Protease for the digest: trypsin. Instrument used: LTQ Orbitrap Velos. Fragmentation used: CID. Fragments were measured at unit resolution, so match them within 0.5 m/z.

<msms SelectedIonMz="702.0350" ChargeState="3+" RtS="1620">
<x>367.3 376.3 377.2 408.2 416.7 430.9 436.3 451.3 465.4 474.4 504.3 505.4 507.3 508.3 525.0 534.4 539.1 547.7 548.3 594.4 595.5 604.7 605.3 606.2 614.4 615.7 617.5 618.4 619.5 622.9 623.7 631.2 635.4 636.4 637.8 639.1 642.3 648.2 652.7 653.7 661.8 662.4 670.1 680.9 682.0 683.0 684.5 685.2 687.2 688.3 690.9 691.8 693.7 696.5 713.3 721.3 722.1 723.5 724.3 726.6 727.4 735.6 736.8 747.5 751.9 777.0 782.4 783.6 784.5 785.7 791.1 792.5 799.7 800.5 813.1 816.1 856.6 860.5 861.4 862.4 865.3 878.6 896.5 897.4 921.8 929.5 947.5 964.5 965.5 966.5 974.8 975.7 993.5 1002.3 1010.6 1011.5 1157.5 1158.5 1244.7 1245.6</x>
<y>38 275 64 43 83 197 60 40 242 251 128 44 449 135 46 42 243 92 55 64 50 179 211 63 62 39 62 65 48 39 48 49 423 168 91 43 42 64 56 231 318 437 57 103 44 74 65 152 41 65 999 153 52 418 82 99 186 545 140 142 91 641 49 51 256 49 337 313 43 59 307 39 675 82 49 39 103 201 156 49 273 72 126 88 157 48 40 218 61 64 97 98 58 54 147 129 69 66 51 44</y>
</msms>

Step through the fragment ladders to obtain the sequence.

The uncharged mass of the precursor at m/z 702.0350 (3+) is 2103.083 Da.

Beginning at water plus a proton (19.018), read the y ions from the C-terminus:
y1 376.3: +357.3 = K(+229.16)
y2 507.3: +131.0 = M
y3 635.4: +128.1 = Q
y4 782.4: +147.0 = F
y5 896.5: +114.1 = N
y6 1010.6: +114.1 = N
y7 1157.5: +146.9 = F
y8 1244.7: +87.2 = S
MH+ - last y ion: 859.4 = an open gap

Beginning at a proton (1.007), read the b ions from the N-terminus:
b1 367.3: +366.3 = H with the terminal +229.16
b3 594.4: +227.1 = a gap that could be A + R, or L/I + N, or Q + V
b4 723.5: +129.1 = E
b5 860.5: +137.0 = H
b6 947.5: +87.0 = S

The steps fix [TMT6plex]-H<227.1>EHSFNNFQMK[TMT6plex], where a mass stands for residues that they leave open.

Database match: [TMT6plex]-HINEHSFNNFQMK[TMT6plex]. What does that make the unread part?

The gap of 227.1 is IN, calculated 227.127.
Peptide mass: 2103.073 Da (calculated).

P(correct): 0.99
Peak labels: y1 +K[TMT6plex] at 376.3; y2 +M at 507.3; y3 +Q at 635.4; y4 +F at 782.4; y5 +N at 896.5; y6 +N at 1010.6; y7 +F at 1157.5; y8 +S at 1244.7; y8^2 at 622.9; y10^3 +EH at 504.3; b1 +[TMT6plex]-H at 367.3; b3 +IN at 594.4; b4 +E at 723.5; b5 +H at 860.5; b5^2 at 430.9; b6 +S at 947.5; b6^2 at 474.4; b7^2 +F at 547.7; b8^2 +N at 604.7; b9^2 +N at 661.8; b10^2 +F at 735.6; b11^2 +Q at 799.7; b6-18^2 at 465.4; y1 M+1 at 377.2; y2 M+1 at 508.3; y3 M+1 at 636.4; b4 M+1 at 724.3; y5 M+1 at 897.4; y8 M+1 at 1245.6